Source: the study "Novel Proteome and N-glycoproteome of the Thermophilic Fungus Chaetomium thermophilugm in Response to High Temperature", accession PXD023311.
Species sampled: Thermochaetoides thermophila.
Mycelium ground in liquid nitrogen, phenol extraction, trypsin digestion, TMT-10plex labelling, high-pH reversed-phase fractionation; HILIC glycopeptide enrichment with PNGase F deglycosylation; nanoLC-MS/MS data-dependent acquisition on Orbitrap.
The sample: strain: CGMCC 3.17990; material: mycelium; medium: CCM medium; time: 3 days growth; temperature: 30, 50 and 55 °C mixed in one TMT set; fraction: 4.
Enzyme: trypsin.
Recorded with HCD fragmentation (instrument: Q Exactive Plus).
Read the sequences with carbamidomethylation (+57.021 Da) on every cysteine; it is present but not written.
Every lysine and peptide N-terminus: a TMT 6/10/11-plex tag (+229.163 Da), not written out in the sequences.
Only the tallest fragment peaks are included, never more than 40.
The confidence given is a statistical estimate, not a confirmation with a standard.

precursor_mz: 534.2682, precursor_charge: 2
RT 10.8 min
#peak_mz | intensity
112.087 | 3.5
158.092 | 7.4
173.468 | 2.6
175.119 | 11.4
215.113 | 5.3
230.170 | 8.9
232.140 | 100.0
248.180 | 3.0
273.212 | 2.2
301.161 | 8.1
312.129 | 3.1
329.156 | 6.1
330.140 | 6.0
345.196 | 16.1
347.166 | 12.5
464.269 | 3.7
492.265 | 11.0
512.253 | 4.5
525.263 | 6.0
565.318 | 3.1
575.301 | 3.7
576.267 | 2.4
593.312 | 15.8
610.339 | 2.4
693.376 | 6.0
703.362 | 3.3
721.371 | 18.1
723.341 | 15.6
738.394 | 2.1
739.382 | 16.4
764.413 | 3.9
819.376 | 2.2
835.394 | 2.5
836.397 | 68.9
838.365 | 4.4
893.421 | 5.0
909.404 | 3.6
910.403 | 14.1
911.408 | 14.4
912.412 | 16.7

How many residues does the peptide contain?
7 amino acid residues.

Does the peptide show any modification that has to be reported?
Yes. The peptide carries the following: deamidation on N5.

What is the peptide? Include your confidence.
DFTQN(+0.98)GR
Reliability: high, 99%

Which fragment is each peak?
| m/z | ion |
|---|---|
| 175.119 | y1 |
| 232.140 | y2 |
| 347.166 | y3 |
| 576.267 | y5 |
| 723.341 | y6 |
| 345.196 | b1 |
| 492.265 | b2 |
| 593.312 | b3 |
| 721.371 | b4 |
| 836.397 | b5 |
| 893.421 | b6 |
| 158.092 | y1-17 |
| 215.113 | y2-17 |
| 329.156 | y3-18 |
| 330.140 | y3-17 |
| 575.301 | b3-18 |
| 703.362 | b4-18 |
| 819.376 | b5-17 |
| 464.269 | a2 |
| 565.318 | a3 |
| 693.376 | a4 |
| 525.263 | precursor-18^2 |
| 112.087 | imm R-17 |
| 230.170 | cleaved tag |

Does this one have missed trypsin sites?
No.

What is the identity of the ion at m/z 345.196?
Identity of m/z 345.196: b1 - the first residue (D), charge 1+.